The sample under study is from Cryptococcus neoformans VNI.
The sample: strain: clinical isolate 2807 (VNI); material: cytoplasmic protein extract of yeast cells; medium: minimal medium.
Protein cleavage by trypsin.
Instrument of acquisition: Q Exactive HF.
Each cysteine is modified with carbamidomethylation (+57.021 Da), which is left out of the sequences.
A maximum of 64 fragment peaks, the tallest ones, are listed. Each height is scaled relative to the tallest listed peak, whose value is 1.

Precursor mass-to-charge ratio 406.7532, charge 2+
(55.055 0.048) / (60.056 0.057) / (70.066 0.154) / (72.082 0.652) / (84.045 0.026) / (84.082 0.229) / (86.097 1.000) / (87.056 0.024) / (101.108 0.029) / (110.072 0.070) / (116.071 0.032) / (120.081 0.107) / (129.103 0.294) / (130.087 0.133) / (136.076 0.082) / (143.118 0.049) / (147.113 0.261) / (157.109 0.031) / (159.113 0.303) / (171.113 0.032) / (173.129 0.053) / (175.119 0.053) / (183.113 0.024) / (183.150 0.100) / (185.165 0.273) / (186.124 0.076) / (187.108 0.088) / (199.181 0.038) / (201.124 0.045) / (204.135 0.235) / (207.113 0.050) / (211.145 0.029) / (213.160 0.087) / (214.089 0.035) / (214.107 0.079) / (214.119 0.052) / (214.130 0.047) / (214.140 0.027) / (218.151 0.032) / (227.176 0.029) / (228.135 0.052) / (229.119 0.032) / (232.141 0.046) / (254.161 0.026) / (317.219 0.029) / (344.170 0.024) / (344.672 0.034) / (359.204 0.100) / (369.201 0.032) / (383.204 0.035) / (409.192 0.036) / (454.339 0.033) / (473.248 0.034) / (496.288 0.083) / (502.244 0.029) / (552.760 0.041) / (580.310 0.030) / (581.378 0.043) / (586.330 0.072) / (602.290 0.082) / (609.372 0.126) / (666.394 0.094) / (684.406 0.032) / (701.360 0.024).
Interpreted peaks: 147.113 (y(1)+ +K), 204.135 (y(2)+ +G), 317.219 (y(3)+ +L), 254.161 (b(2)+ +RP), 383.204 (b(3)+ +E), 496.288 (b(4)+ +L), 609.372 (b(5)+ +L), 666.394 (b(6)+ +G), 129.103 (y(1)-H2O+), 130.087 (y(1)-NH3+), 186.124 (y(2)-H2O+), 187.108 (y(2)-NH3+), 581.378 (a(5)+), 70.066 (immonium P), 84.045 (immonium E-H2O), 84.082 (immonium K-NH3), 86.097 (immonium L/I), 101.108 (immonium K)
Suggested sequence: RPELLGK 0.95
Modified residues: none
Elemental formula: C36H65N11O10
Theoretical neutral mass: 811.4916 Da
Error: +0.3 ppm
Source protein: Fructose-bisphosphate aldolase (CNAG_06770, J9VI18)
Location: 237-243
Taxon: Cryptococcus neoformans
Cleavage: one end was not made by the enzyme